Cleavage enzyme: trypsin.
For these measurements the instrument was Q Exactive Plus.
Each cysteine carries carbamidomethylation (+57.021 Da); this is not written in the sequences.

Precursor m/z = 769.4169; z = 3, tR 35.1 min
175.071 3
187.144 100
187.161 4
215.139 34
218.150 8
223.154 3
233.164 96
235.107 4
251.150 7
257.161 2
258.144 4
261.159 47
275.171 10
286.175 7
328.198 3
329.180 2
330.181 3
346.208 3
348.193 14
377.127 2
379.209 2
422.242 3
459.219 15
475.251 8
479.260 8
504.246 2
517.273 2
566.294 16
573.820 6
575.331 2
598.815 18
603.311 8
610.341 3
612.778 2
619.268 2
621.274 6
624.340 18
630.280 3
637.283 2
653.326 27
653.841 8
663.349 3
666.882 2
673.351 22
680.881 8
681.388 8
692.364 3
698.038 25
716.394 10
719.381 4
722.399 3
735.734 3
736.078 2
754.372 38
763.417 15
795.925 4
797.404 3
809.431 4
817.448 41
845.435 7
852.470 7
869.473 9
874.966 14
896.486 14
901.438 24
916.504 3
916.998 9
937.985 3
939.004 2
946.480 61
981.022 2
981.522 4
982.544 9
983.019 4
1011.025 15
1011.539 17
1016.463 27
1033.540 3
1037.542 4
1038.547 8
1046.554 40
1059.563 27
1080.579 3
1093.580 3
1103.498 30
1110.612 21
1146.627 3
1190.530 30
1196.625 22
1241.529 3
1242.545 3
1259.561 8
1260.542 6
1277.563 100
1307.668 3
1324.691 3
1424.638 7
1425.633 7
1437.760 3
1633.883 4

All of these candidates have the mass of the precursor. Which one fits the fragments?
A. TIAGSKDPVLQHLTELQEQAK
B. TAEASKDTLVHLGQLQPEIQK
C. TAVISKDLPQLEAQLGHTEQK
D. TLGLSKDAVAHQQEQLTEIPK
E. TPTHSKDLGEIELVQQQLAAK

Answer: A

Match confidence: 0.99
Annotated peaks: a2+ (187.144) | b2+ (215.139) | y2+ (218.150) | int(HL-CO) (223.154) | int(HL) (251.150) | b3+ (286.175) | y3-H2O+ (328.198) | y3-NH3+ (329.180) | y3+ (346.208) | int(LQH) (379.209) | y4+ (475.251) | int(PVLQH) (575.331) | y10++ (598.815) | y5+ (603.311) | b12++ (624.340) | y11-H2O++ (653.841) | b7+ (673.351) | b13++ (680.881) | b13++ 13C (681.388) | y19+++ (698.038) | y6+ (716.394) | y12++ (719.381) | b14-H2O++ (722.399) | y20+++ (735.734) | precursor-H2O+++ (763.417) | b15++ (795.925) | y14++ (817.448) | y7+ (845.435) | b16++ (852.470) | b9+ (869.473) | y15++ (874.966) | b17++ (916.504) | y16++ (939.004) | y8+ (946.480) | b18++ (981.022) | b18++ 13C (981.522) | b10+ (982.544) | y18++ (1011.025) | y19-H2O++ (1037.542) | y19++ (1046.554) | y9+ (1059.563) | b20++ (1080.579) | b11-NH3+ (1093.580) | b11+ (1110.612) | y10+ (1196.625) | y11-NH3+ (1307.668) | y11+ (1324.691) | y12+ (1437.760) | y14+ (1633.883)